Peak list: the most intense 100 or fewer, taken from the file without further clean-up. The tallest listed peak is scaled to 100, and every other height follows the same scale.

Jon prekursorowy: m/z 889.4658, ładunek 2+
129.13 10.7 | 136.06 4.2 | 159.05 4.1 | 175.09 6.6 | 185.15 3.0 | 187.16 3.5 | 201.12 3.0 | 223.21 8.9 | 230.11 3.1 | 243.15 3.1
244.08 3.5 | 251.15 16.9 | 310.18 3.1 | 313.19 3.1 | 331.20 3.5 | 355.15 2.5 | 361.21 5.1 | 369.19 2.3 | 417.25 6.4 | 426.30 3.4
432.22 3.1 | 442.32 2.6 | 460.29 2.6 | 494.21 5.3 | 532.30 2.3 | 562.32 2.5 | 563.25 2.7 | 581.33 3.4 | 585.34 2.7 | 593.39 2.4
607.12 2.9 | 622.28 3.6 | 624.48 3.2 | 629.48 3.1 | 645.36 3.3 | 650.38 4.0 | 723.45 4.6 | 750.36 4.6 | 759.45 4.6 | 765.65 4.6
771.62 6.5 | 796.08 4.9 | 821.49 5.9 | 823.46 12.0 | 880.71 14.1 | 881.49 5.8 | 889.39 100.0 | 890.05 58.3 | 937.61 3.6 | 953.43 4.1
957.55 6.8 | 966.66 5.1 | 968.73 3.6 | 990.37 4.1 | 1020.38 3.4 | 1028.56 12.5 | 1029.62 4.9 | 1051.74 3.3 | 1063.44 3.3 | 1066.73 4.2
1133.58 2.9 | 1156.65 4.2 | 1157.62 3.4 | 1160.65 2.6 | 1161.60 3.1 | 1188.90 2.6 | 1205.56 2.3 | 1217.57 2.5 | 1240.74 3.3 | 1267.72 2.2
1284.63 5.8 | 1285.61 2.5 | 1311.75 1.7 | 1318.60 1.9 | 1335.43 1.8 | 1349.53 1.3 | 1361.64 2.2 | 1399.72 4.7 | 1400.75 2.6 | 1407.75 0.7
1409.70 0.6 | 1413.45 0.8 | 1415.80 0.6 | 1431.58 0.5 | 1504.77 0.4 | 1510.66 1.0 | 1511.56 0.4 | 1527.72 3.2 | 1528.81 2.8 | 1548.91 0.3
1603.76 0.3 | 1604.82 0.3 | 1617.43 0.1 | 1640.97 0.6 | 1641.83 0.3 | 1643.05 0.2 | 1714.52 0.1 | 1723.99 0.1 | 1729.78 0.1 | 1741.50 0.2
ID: HLQDQQAAQILDLER
Reliability: 0.99
PTMs: none
Chemical formula: C75H124N24O26
Explained intensity: 29%
Bond coverage: 12 of 14
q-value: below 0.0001
From protein: Pericentrin (Pcnt, P48725)
Species: Mus musculus
Stretches of unproven order: A8-Q9, L13-E14
Peak annotations: y1+ 175.09 | a2+ 223.21 | b2+ 251.15 | b3-H2O+ 361.21 | y3+ 417.25 | b4+ 494.21 | y4+ 532.30 | b5+ 622.28 | y5+ 645.36 | b6+ 750.36 | b7+ 821.49 | prec-H2O++ 880.71 | y8+ 957.55 | b9+ 1020.38 | y9+ 1028.56 | y9+ isotope 1029.62 | b10+ 1133.58 | y10+ 1156.65 | y10+ isotope 1157.62 | y11+ 1284.63 | y11+ isotope 1285.61 | b12+ 1361.64 | y12+ 1399.72 | y12+ isotope 1400.75 | y13-NH3+ 1510.66 | y13-NH3+ isotope 1511.56 | y13+ 1527.72 | y13+ isotope 1528.81 | b14+ 1603.76 | b14+ isotope 1604.82 | y14+ 1640.97 | y14+ isotope 1641.83

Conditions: The sample was prepared from Mus musculus. Experimental condition: strain: TX1072 female embryonic stem cell line or derived clone; material: embryonic stem cell nuclear extract; extract: anti-FLAG immunoprecipitation, on-bead digest. Peptides were produced with trypsin as the protease. Tandem mass spectra were obtained on Orbitrap Fusion by means of HCD fragmentation. MS2 resolution: low (0.5 m/z tolerance).